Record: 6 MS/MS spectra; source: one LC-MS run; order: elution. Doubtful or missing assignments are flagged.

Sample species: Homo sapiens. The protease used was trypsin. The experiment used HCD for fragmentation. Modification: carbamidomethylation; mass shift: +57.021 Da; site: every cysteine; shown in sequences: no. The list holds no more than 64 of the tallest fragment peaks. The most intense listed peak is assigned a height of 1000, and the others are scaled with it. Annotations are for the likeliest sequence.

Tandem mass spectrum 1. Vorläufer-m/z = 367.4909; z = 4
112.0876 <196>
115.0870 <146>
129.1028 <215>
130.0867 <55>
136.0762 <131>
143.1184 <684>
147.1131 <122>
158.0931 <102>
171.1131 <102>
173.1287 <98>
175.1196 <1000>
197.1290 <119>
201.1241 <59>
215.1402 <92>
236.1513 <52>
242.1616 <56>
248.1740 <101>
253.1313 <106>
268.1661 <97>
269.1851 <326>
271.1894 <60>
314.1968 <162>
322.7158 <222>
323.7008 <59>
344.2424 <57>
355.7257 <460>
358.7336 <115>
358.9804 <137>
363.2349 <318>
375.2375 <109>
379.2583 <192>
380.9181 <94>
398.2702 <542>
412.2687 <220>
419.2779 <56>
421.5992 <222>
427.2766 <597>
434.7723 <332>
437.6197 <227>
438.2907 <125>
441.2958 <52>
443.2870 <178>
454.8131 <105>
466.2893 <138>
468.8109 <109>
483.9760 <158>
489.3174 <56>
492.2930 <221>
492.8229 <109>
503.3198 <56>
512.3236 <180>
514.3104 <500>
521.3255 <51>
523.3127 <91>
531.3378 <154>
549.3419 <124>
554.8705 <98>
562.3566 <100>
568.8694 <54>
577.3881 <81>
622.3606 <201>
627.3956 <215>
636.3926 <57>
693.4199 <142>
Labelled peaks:
y1 175.1196
y4 531.3378
y5++ 322.7158
y6++ 379.2583
y7++ 443.2870
y8++ 492.8229
y9+++ 380.9181
b2 171.1131
b4++ 242.1616
b6++ 355.7257
b7++ 412.2687
b8++ 468.8109
b9++ 512.3236
b10++ 568.8694
y1-NH3 158.0931
y2-NH3 314.1968
y3-NH3 427.2766
y4-NH3 514.3104
y5-NH3 627.3956
y7-NH3++ 434.7723
y9-NH3++ 562.3566
b4-NH3 466.2893
b6-NH3 693.4199
b9-H2O++ 503.3198
a2 143.1184
precursor-NH3++++ 363.2349
internal-LS-CO 173.1287
internal-LS 201.1241
R-NH3 immonium 112.0876
Best hit: GIRRVQILSLRR, 99%
Source protein: F-box/LRR-repeat protein 14 (FBXL14, Q8N1E6)

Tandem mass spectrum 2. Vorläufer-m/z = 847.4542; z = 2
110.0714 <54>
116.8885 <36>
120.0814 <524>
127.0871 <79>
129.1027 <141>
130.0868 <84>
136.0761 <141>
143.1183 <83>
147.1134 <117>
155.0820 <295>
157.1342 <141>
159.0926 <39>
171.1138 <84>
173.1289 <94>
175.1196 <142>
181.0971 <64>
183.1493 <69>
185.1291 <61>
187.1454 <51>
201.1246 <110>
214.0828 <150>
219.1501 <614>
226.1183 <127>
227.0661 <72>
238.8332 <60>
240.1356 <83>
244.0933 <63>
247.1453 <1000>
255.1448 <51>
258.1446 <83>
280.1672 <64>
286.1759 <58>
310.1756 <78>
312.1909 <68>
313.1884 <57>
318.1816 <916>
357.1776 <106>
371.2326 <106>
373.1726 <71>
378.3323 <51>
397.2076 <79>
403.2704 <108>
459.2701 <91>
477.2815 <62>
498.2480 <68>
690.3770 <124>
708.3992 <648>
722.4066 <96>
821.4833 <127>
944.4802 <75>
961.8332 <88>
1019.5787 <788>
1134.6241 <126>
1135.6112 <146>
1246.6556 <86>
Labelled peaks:
y1 147.1134
y2 310.1756
y3 397.2076
y4 498.2480
y6 708.3992
y7 821.4833
y9 1019.5787
y10 1134.6241
b2 247.1453
b3 318.1816
y1-H2O 129.1027
y1-NH3 130.0868
y6-H2O 690.3770
a2 219.1501
internal-AI-CO 157.1342
internal-AI 185.1291
internal-PTL 312.1909
F immonium 120.0814
Y immonium 136.0761
Best hit: VFAIQ(deam)DPTLPLTSYK, 90%; VFAIQDPTLPLTSYK via the M+1 peak, 10%
Source protein: Phosphoinositide 3-kinase regulatory subunit 4 (PIK3R4, Q99570)

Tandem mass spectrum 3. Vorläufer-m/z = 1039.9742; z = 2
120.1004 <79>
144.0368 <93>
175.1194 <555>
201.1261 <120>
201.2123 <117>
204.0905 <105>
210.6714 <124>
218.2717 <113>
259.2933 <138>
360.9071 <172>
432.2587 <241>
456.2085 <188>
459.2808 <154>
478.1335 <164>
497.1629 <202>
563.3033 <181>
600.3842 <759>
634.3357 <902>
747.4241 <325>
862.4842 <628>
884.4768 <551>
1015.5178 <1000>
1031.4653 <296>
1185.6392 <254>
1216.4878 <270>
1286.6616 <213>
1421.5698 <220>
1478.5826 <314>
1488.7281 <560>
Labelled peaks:
y1 175.1194
y4 432.2587
y5 563.3033
y6 634.3357
y7 747.4241
y8 884.4768
y9 1015.5178
y11 1185.6392
y12 1286.6616
y14 1488.7281
precursor-NH3++ 1031.4653
Best hit: SCDN(deam)ISDTGIMHLAMGSLR, 95%
Source protein: F-box/LRR-repeat protein 14 (FBXL14, Q8N1E6)

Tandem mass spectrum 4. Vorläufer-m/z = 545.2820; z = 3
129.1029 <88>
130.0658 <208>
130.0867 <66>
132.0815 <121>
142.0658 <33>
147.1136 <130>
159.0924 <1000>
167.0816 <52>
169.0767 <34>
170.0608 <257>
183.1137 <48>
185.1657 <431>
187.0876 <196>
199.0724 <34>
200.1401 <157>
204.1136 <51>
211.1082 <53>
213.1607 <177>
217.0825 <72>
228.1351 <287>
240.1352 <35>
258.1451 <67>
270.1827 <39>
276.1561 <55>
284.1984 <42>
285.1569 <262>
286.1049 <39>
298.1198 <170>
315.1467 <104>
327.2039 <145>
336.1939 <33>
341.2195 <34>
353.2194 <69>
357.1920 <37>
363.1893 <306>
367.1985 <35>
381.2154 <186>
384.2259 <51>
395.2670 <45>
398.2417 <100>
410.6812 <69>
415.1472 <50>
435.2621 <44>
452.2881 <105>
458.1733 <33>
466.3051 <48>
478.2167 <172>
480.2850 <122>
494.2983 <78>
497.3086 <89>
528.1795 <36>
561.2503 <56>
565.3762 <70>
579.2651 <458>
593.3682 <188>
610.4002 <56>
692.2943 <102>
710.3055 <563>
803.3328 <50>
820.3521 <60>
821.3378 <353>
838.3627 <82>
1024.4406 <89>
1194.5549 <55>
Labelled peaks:
y1 147.1136
y2 276.1561
y3 363.1893
y4 478.2167
y5 579.2651
y6 710.3055
y7 838.3627
y8 1024.4406
y10 1194.5549
b2 213.1607
b3 327.2039
b5 497.3086
b6 610.4002
y1-H2O 129.1029
y1-NH3 130.0867
y2-H2O 258.1451
y5-H2O 561.2503
y6-H2O 692.2943
y7-H2O 820.3521
y7-NH3 821.3378
y7-H2O++ 410.6812
b5-NH3 480.2850
b6-NH3 593.3682
a2 185.1657
internal-TD-H2O 199.0724
internal-LN-CO 200.1401
internal-TD 217.0825
internal-LN 228.1351
internal-LGL 284.1984
internal-NLG 285.1569
internal-WQ 315.1467
internal-LNL 341.2195
internal-GLW 357.1920
internal-LNLG 398.2417
W immonium 159.0924
Best hit: VLNLGLWQMTDSEK, 99%
Source protein: F-box/LRR-repeat protein 14 (FBXL14, Q8N1E6)

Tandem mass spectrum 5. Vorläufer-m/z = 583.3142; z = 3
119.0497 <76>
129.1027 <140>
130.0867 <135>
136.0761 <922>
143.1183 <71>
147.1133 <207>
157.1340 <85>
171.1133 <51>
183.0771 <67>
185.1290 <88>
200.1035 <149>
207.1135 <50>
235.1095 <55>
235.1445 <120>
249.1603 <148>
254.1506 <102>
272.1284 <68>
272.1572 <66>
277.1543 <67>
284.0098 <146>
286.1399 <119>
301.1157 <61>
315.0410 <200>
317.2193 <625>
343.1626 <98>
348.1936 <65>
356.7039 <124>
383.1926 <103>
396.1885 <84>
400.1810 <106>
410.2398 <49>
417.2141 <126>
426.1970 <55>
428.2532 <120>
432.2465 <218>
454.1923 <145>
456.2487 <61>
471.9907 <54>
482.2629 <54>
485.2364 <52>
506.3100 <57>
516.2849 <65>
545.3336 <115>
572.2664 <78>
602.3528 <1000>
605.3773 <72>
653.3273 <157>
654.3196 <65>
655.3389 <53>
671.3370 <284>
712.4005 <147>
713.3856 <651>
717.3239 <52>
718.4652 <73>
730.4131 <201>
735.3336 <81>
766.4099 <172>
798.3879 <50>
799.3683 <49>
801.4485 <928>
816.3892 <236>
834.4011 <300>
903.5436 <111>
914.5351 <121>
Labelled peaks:
y1 147.1133
y3 317.2193
y4 432.2465
y5 545.3336
y6 602.3528
y7 730.4131
y8 801.4485
y9 914.5351
b3 272.1284
b4 400.1810
b7 671.3370
b8 834.4011
y1-NH3 130.0867
y7-H2O 712.4005
y7-NH3 713.3856
y7-H2O++ 356.7039
b7-H2O 653.3273
b8-H2O 816.3892
a2 129.1027
internal-GL-CO 143.1183
internal-LA-CO 157.1340
internal-GL 171.1133
internal-LA 185.1290
internal-AQ 200.1035
internal-AY-CO 207.1135
internal-AY 235.1095
internal-YI-CO 249.1603
internal-YI 277.1543
internal-GLD 286.1399
internal-GDQ 301.1157
internal-GLDG 343.1626
internal-LAY 348.1936
Y immonium 136.0761
Best hit: VGDQSLAYIAQGLDGLK, 99%
Source protein: F-box/LRR-repeat protein 14 (FBXL14, Q8N1E6)

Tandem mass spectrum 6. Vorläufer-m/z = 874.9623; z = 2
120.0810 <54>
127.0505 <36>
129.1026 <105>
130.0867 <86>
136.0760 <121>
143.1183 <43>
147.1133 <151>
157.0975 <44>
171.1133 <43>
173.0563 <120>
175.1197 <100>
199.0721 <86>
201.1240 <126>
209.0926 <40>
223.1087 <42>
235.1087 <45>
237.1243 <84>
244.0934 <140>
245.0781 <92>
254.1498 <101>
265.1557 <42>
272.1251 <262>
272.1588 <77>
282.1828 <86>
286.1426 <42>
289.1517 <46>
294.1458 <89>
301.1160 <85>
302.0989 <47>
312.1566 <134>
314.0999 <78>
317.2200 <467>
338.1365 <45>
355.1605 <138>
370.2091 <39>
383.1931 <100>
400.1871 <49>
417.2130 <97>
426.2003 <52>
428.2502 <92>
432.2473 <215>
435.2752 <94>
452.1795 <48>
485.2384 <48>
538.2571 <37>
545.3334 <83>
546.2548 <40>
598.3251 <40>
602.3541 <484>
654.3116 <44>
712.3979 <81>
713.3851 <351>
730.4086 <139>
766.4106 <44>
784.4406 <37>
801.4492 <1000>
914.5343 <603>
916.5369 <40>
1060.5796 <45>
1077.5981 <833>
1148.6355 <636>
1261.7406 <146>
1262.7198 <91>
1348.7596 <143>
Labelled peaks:
y1 147.1133
y3 317.2200
y4 432.2473
y5 545.3334
y6 602.3541
y7 730.4086
y8 801.4492
y9 914.5343
y10 1077.5981
y11 1148.6355
y13 1348.7596
b2 157.0975
b3 272.1251
b4 400.1871
y1-NH3 130.0867
y7-H2O 712.3979
y7-NH3 713.3851
y10-NH3 1060.5796
b7-NH3 654.3116
a2 129.1026
internal-GL-CO 143.1183
internal-GL 171.1133
internal-GD 173.0563
internal-SL 201.1240
internal-AY 235.1087
internal-DQ 244.0934
internal-GLD 286.1426
internal-GDQ 301.1160
internal-IAQG 370.2091
Y immonium 136.0760
Best hit: VGDQSLAYIAQGLDGLK via the M+1 peak, 70%; VGDQ(deam)SLAYIAQGLDGLK, 15%
Source protein: F-box/LRR-repeat protein 14 (FBXL14, Q8N1E6)